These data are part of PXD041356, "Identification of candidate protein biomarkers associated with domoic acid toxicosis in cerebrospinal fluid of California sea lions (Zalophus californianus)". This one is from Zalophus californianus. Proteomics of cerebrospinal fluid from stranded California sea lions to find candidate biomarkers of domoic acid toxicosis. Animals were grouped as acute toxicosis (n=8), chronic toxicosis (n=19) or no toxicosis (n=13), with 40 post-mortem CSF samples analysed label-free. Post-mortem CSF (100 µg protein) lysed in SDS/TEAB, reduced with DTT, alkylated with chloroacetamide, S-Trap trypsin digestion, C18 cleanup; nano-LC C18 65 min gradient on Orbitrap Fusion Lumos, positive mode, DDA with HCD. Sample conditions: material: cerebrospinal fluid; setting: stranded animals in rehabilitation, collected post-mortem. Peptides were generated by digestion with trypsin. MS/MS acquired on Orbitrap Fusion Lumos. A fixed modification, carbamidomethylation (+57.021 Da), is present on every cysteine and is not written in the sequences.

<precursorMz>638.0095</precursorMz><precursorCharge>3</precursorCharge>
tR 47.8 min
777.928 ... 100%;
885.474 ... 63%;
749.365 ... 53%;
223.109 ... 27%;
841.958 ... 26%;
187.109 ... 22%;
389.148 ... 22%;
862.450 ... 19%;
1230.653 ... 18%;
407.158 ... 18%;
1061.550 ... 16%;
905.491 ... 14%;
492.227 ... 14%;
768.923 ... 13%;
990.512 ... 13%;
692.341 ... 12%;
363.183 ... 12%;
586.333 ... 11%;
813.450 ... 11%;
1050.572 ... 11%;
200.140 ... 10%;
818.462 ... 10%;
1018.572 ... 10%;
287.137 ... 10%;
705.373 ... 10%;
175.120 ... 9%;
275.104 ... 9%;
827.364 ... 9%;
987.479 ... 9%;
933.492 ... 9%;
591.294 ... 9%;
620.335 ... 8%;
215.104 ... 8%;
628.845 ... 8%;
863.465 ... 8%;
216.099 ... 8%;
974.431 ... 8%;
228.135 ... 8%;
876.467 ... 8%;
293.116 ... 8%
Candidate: AASGAPARPATVLGTVEMGR [high, 99%]
Calculated mass: 1910.9996 Da; Precursor mass error: +3.7 ppm; Backbone bonds with an ion: 12 of 19; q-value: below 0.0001; From protein: Aflatoxin B1 aldehyde reductase member 4 (LOC113923795, A0A6J2D979); Taxon: Zalophus californianus; Neutral mass: 1911.007 Da; Stretches of unproven order: P6-R8, P9-V12, M18-G19
Fragment annotation: y1 at 175.120, y3 at 363.183, y4 at 492.227, y5 at 591.294, y6 at 692.341, y7 at 749.365, y8 at 862.450, y12 at 1230.653, y15^2 at 777.928, y16^2 at 813.450, y17^2 at 841.958, y18^2 at 885.474, b4 at 287.137, b12 at 1050.572, y15-18^2 at 768.923, y18-18^2 at 876.467, b11-18 at 933.492, int. ASG at 216.099